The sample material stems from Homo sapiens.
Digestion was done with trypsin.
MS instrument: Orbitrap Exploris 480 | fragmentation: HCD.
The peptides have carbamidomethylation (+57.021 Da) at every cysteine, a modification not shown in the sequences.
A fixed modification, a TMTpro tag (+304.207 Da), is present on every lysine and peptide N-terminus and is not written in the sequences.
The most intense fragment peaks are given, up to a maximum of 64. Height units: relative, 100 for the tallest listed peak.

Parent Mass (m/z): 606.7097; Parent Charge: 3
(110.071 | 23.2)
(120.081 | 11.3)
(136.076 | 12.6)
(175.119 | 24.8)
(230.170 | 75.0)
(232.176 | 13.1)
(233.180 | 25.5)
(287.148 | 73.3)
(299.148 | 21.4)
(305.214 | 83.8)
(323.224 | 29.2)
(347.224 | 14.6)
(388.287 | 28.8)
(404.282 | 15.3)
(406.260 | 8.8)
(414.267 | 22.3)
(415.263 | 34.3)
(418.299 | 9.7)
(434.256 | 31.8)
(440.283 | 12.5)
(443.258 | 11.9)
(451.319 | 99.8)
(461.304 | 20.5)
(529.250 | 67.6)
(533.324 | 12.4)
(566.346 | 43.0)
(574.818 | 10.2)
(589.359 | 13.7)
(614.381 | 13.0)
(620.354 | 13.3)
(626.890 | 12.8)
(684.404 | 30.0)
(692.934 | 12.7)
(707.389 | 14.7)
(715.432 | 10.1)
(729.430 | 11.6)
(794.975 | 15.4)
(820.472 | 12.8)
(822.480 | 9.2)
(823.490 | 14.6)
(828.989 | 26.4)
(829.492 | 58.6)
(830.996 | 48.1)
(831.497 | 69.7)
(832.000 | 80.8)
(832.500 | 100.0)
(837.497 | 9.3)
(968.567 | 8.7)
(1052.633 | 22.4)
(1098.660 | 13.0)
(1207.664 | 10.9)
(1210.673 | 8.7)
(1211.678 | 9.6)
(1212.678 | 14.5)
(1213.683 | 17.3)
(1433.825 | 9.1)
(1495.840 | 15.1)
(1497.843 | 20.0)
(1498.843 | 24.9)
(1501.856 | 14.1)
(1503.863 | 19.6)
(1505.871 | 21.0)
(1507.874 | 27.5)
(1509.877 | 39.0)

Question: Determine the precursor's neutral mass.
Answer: A neutral mass of 1817.107 Da follows from (m/z − 1.00728) × 3.

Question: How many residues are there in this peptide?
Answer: It has 8 residues.

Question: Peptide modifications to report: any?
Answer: Yes, it has deamidation on N7.

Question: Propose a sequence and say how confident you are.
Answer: {"EVSSLKN(deam)K": "confident"}

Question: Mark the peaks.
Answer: tag ion (305.214); a1 (406.260); b1 (434.256); y1 (451.319); b2 (533.324); y2 (566.346); b3 (620.354); b6 2+ (626.890); b7 2+ (684.404); y7 2+ (692.934); b4 (707.389); b5 (820.472)

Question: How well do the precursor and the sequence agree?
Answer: Calculated m/z 606.7099 implies an error of -0.4 ppm.